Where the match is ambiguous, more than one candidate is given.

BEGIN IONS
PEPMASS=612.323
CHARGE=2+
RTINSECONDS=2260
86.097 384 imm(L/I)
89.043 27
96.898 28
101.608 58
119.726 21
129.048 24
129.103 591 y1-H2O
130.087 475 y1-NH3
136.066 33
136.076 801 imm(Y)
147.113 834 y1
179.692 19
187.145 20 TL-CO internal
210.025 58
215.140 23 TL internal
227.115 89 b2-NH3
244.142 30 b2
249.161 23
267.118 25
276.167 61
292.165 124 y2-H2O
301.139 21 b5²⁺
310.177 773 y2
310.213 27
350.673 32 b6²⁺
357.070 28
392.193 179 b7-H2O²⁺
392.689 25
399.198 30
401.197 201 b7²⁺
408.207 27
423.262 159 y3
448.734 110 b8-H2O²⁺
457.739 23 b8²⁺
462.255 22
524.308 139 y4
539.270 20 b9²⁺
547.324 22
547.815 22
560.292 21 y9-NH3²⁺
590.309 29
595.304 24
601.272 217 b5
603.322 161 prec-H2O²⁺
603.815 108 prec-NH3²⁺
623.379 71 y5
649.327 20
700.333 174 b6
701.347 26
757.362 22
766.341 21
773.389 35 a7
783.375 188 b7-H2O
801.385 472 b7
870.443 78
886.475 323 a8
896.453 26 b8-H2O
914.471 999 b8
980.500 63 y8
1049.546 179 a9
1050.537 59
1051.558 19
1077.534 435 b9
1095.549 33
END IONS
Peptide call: SRNNEVTLYK (confidence 0.99)
Modified residues: none | Theoretical neutral mass: 1222.6306 Da

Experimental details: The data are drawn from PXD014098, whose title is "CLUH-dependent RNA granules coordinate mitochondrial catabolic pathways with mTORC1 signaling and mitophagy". The sample was taken from Mus musculus. Recorded for this sample: material: primary hepatocytes; genotype: liver-specific Cluh knockout. The proteins were cleaved with trypsin. Fragment spectra were generated by HCD and measured on Q Exactive.